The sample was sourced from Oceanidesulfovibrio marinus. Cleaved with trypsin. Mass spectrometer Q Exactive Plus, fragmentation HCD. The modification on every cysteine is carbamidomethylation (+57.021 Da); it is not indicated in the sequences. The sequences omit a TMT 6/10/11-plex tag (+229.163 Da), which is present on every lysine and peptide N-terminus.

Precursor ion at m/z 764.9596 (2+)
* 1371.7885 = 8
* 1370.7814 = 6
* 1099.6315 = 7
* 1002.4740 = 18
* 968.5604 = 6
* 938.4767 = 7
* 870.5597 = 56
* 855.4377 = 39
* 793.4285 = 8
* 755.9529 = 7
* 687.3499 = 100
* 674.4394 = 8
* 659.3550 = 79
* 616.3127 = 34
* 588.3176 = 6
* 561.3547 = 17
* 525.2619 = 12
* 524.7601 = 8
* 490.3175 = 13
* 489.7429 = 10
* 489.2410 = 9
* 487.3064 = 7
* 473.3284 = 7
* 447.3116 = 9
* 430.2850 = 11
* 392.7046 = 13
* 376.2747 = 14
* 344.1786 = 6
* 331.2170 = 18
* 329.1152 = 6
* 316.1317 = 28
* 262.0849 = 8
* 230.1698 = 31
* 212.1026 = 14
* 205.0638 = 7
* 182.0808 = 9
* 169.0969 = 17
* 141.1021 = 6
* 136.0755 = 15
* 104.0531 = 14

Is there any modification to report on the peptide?
None.

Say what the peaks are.
mz,ion
376.2747,y(1)
490.3175,y(3)
561.3547,y(4)
674.4394,y(5)
870.5597,y(7)
1099.6315,y(10)
331.2170,b(1)
430.2850,b(2)
487.3064,b(3)
659.3550,b(5)
968.5604,b(8)
755.9529,precursor-H2O^2
230.1698,cleaved tag

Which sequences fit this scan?
TVGGDPVIAGGK - confident

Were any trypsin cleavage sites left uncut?
The peptide contains none.

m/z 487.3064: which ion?
m/z 487.3064: b(3), the first 3 residues (TVG), charge 1+.